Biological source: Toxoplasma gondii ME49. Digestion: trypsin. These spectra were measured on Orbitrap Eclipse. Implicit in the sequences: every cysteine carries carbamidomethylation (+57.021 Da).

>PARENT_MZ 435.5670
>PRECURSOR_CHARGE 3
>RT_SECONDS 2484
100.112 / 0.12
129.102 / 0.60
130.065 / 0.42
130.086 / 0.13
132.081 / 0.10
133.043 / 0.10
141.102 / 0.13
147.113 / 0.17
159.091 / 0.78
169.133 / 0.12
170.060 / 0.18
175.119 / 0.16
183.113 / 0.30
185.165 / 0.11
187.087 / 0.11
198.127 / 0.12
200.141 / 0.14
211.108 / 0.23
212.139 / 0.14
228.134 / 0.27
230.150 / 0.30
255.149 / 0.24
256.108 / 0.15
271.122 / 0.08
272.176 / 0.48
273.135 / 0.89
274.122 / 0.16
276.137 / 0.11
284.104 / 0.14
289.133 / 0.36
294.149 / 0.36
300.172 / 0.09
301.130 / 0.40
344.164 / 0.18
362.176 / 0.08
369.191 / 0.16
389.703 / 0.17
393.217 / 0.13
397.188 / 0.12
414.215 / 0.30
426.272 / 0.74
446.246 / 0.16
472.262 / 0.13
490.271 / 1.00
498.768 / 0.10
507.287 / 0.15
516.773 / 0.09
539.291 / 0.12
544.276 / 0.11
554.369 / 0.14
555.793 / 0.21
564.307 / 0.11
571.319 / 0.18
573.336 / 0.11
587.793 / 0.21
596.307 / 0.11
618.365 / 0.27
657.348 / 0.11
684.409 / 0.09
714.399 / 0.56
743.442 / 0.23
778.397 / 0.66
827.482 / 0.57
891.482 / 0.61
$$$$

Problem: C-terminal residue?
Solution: It is lysine (K).

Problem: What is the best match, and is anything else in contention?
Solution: INWLCKPVM[+15.9949]K
Conf.: very strong
Lower-ranked matches: none

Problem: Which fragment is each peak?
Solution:
490.27	y4
159.09	Imm-W
426.27	y4-CH4SO
778.40	y6
891.48	y7
129.10	y1-H2O
827.48	y7-CH4SO
714.40	y6-CH4SO
294.15	y2
414.22	b3
230.15	y2-CH4SO
618.37	y5
228.13	b2
211.11	b2-NH3
587.79	y9-NH3^2+
344.16	PVM[+15.9949] internal
389.70	y6^2+
147.11	y1
446.25	y7^2+
554.37	y5-CH4SO
200.14	a2
472.26	y4-H2O
393.22	y3
130.09	y1-NH3
397.19	b3-NH3
596.31	y9^2+
276.14	y2-H2O
564.31	y9-CH4SO^2+
133.04	Imm-C(cam)

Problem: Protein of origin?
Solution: Ribosomal protein L15 (RPL15, A0A125YX57), residues 149 to 158.

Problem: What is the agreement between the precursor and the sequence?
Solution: That is an error of +0.8 ppm, since the calculated m/z is 435.5666.